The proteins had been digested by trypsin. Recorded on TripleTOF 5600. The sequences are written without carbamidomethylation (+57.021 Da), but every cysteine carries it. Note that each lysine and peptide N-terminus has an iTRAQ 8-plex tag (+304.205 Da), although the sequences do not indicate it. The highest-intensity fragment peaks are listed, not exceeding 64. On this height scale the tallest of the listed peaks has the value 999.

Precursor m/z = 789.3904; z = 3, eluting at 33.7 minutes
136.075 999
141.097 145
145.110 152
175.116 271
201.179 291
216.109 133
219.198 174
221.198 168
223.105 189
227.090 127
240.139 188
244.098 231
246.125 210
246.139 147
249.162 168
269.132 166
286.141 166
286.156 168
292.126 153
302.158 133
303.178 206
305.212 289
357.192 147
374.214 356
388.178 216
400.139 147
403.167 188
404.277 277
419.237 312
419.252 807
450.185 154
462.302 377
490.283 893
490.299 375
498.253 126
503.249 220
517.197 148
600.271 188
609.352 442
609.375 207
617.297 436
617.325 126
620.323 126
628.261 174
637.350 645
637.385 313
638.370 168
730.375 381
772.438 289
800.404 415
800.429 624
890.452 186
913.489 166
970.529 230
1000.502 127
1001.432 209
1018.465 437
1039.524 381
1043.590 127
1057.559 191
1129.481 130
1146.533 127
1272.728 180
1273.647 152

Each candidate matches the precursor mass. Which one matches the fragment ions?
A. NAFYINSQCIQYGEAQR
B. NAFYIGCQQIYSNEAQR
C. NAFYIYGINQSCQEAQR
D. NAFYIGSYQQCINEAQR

Candidate D: NAFYIGSYQQCINEAQR. Per candidate, the matched b and y ions number 8 for A, 10 for B, 9 for C and 14 for D.

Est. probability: 99%
Ion assignments: immonium Y (136.08) | b1 (419.25) | b3 (637.35) | b4 (800.43) | y8 (1018.47) | y5 (617.30) | y6 (730.38) | a2 (462.30) | b2 (490.30) | y3 (374.21) | cleaved tag (305.21) | y1 (175.12) | b6 (970.53) | y4 (503.25) | y8-NH3 (1001.43) | a3 (609.38) | y2 (303.18) | b7 (1057.56) | y5-NH3 (600.27) | y2-NH3 (286.16) | int YQ (292.13) | y3-NH3 (357.19) | y9 (1146.53) | b3-NH3 (620.32)